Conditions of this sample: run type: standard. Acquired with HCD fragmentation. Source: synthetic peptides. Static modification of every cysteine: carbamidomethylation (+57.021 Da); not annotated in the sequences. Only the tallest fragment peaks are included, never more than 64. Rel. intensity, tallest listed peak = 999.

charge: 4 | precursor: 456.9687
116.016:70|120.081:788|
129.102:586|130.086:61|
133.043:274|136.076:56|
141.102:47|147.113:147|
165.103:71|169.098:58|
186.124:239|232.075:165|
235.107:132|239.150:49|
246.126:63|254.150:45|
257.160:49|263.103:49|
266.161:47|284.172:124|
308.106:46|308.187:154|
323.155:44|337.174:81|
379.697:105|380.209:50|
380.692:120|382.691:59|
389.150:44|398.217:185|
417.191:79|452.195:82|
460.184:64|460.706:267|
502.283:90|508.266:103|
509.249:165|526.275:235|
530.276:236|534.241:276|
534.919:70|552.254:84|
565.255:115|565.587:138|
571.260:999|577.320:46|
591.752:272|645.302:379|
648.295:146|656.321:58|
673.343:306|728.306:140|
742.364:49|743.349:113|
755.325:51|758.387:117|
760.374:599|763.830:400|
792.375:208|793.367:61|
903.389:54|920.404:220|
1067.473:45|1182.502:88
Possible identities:
#1 LGKACIDFCSFQNHK | 99%
Modified residues: only the fixed ones
Calculated monoisotopic mass: 1823.8447 Da
Precursor mass error: +0.5 ppm
Share of listed intensity explained: 82%
Bond coverage: 14 of 14
Observed mass: 1823.846 Da
Ion assignments: 120.081: imm(F), 129.102: y1-H2O, 130.086: y1-NH3, 133.043: imm(C(cam)), 141.102: b3-H2O++, 147.113: y1, 186.124: internal GK, 232.075: internal AC, 235.107: internal SF, 257.160: internal GKA, 263.103: internal DF, 266.161: y2-H2O, 284.172: y2, 308.106: internal FC, 337.174: y5++, 379.697: b7++, 380.692: y6++, 389.150: internal CID, 398.217: y3, 417.191: internal GKAC, 452.195: y7-NH3++, 460.184: internal ACID, 460.706: y7++, 502.283: a5, 508.266: y4-H2O, 509.249: y4-NH3, 526.275: y4, 530.276: b5, 534.241: y8++, 552.254: y13+++, 571.260: y14+++, 591.752: y9++, 648.295: y10++, 656.321: y5-NH3, 673.343: y5, 728.306: y11++, 742.364: y6-H2O, 743.349: y6-NH3, 758.387: b7, 760.374: y6, 763.830: y12++, 920.404: y7, 1067.473: y8, 1182.502: y9